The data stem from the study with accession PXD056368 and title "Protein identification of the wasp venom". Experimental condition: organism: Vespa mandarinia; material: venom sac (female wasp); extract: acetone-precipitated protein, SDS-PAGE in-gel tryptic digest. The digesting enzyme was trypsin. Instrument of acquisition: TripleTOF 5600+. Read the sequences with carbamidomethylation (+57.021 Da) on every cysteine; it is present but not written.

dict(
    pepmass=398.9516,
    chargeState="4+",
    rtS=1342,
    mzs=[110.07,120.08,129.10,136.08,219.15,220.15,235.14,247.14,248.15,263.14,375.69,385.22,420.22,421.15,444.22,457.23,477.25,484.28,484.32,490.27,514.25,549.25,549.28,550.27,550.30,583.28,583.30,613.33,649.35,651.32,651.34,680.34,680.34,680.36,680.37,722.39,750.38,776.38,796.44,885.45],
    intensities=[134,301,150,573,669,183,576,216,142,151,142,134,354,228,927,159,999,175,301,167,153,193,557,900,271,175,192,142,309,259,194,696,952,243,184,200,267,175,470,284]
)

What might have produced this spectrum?
YVLRDEHPYCIK [99%]

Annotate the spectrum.
110.07 → immonium H
129.10 → y_1-H2O
136.08 → immonium Y
235.14 → a_2
263.14 → b_2
385.22 → int. LRD
420.22 → y_3
421.15 → int. PYC
444.22 → y_10^3
457.23 → b_7^2
477.25 → y_11^3
583.30 → y_4
680.34 → y_5
776.38 → b_6

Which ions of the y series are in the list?
y3, y4, y5, y10 and y11.

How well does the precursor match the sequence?
Compared with the calculated m/z (398.9527), the error amounts to -2.8 ppm.

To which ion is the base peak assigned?
The peak at m/z 477.25 belongs to y_11^3, i.e. the last 11 residues (VLRDEHPYCIK), charge 3+.